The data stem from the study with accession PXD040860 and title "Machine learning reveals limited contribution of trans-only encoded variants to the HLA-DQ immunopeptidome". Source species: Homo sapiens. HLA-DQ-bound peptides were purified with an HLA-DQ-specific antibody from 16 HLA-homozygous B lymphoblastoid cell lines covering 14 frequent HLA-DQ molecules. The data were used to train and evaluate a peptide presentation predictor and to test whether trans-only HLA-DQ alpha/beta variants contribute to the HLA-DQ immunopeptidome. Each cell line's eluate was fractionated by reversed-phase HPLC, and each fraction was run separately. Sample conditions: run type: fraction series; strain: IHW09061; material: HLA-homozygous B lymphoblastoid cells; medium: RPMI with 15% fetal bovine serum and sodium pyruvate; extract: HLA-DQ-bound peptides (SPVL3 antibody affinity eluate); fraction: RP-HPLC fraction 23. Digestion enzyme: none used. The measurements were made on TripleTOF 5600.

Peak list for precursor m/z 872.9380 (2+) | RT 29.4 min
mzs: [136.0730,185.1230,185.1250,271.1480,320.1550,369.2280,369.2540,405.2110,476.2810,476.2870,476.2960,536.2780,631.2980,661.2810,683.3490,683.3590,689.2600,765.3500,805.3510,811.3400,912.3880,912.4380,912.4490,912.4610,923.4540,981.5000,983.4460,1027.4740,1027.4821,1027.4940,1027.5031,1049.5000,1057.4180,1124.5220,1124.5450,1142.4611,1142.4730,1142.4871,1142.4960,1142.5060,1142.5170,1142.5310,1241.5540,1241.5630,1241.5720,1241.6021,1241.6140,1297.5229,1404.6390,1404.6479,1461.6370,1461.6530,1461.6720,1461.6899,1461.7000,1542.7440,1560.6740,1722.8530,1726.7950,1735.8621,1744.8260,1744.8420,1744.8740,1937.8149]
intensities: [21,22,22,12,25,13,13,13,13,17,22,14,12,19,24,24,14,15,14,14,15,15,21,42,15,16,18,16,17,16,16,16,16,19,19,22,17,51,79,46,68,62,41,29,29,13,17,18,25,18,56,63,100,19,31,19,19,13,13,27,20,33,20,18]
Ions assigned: y4 = 536.2780, y5 = 683.3490, y7 = 912.4610, y8 = 1027.4821, y9 = 1142.5060, y10 = 1241.5720, y11 = 1404.6390, y12 = 1461.6720, b2 = 185.1250, y13-H2O = 1542.7440, precursor = 1744.8420, Y immonium = 136.0730
Putative peptide: IAVGYVDDTQFVRFD
Conf.: 99%
Calculated monoisotopic mass: 1743.8468 Da | Precursor mass error: +8.4 ppm | Backbone bonds with an ion: 9 of 14 | Protein: HLA class I histocompatibility antigen, A alpha chain (HLA-A, P04439) | Measured neutral mass: 1743.861 Da | Order not shown by the fragments: I1-A2, T9-Q10, V12-D15